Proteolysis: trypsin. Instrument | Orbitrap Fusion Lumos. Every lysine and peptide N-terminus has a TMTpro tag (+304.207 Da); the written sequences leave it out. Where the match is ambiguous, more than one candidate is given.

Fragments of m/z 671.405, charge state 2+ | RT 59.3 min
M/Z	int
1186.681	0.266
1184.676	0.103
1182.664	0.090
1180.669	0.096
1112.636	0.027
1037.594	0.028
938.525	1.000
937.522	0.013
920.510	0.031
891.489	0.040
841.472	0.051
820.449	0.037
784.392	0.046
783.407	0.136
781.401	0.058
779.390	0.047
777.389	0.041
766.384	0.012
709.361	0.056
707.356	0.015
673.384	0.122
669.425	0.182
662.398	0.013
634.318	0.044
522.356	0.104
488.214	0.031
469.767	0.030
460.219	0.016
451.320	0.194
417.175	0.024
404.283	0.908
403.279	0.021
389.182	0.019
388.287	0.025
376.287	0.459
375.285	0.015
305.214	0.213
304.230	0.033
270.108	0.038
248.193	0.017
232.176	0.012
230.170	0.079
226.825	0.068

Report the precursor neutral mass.
Computed: 1340.795 Da. Method: (m/z − 1.00728) × 2.

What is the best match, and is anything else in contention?
VPGDFAK [99%]

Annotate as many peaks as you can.
270.108 [internal PGD], 305.214 [tag ion], 376.287 [a1], 404.283 [b1], 417.175 [internal PGDF], 451.320 [y1], 469.767 [y6(2+)], 488.214 [internal PGDFA], 522.356 [y2], 662.398 [prec-H2O(2+)], 669.425 [y3], 673.384 [b4], 820.449 [b5], 841.472 [y5], 891.489 [b6], 920.510 [y6-H2O], 938.525 [y6]

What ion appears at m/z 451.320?
m/z 451.320 is identified as y1, representing the last residue (K), charge 1+.

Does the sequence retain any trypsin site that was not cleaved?
There are none.

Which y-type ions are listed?
y1, y2, y3, y5 and y6.